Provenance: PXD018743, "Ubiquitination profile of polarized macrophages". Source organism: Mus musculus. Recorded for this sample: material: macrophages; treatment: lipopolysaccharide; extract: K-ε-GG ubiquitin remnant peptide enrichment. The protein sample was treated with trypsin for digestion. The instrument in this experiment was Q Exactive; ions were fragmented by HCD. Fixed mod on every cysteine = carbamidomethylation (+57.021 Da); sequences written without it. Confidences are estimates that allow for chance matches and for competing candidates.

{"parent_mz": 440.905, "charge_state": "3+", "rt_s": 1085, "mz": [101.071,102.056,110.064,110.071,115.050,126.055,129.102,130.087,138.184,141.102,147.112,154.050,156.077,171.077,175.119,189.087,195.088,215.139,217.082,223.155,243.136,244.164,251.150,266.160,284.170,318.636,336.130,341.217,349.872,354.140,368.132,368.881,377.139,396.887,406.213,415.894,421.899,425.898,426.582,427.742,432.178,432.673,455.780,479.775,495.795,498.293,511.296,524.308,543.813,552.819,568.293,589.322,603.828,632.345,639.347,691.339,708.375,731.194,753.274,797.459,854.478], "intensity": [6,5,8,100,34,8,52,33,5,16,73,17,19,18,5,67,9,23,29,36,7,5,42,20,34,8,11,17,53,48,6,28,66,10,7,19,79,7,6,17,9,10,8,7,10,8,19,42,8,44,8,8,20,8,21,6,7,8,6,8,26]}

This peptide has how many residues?
Peptide length = 10 residues.

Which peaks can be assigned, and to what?
147.112: y1+; 284.170: y2+; 511.296: y4+; 854.478: y6+; 427.742: y6++; 552.819: y8++; 368.881: y8+++; 217.082: b2+; 354.140: b3+; 129.102: y1-H2O+; 130.087: y1-NH3+; 266.160: y2-H2O+; 543.813: y8-H2O++; 336.130: b3-H2O+; 189.087: a2+; 102.056: Imm-E; 110.071: Imm-H

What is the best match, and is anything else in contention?
SEHITK[GG]NIHK, probability 99%